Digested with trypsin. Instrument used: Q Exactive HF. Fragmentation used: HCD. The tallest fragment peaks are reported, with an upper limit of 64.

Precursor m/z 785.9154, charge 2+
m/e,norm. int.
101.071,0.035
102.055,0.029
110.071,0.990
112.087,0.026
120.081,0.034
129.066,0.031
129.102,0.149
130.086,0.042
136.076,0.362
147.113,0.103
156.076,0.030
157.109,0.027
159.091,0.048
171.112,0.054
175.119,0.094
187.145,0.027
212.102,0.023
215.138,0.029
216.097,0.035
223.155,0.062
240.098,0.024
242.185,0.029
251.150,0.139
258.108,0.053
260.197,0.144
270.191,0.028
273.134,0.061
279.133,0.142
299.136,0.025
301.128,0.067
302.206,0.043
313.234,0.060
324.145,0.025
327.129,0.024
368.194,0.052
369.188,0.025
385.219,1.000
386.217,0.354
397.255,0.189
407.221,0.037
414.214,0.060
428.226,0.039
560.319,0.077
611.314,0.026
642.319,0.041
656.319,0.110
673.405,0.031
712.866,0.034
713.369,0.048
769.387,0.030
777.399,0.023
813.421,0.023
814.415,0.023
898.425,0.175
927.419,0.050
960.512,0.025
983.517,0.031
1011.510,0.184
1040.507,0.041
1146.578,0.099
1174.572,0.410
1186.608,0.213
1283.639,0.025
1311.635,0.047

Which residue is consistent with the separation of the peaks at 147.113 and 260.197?
Gap 113.084: leucine or isoleucine (L/I), residue mass 113.084.

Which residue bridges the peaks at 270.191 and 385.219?
The distance between the peaks is 115.028, which fits the residue mass of aspartate (D), 115.027.

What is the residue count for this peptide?
Number of residues: 13.

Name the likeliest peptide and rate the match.
RLDPETGEIYHLK
Confidence in the match: confident, 99%
Not ruled out: -

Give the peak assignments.
y1 = 147.113, y2 = 260.197, y3 = 397.255, y4 = 560.319, y5 = 673.405, y8 = 960.512, y10 = 1186.608, b2 = 270.191, b3 = 385.219, b5 = 611.314, b7 = 769.387, b8 = 898.425, b9 = 1011.510, b10 = 1174.572, b11 = 1311.635, b11++ = 656.319, b12++ = 712.866, y1-H2O = 129.102, y1-NH3 = 130.086, y2-H2O = 242.185, y11-H2O++ = 642.319, b3-NH3 = 368.194, a9 = 983.517, a10 = 1146.578, a11 = 1283.639, prec-NH3++ = 777.399, internal HL-CO = 223.155, internal HL = 251.150, internal YH-CO = 273.134, internal YH = 301.128, internal IYH = 414.214, immonium E = 102.055, immonium H = 110.071, immonium R-NH3 = 112.087, immonium Y = 136.076, b12++ M+1 = 713.369

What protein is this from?
UBC core domain-containing protein (PCOR1329_LOCUS61413, A0ABN9VYG2, Prorocentrum cordatum), residues 477 to 489; it is shared, with other genes numbering 1.

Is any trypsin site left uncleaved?
Yes; the enzyme missed 1, after R1.

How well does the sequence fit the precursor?
m/z (calc) = 785.9148; error = +0.7 ppm.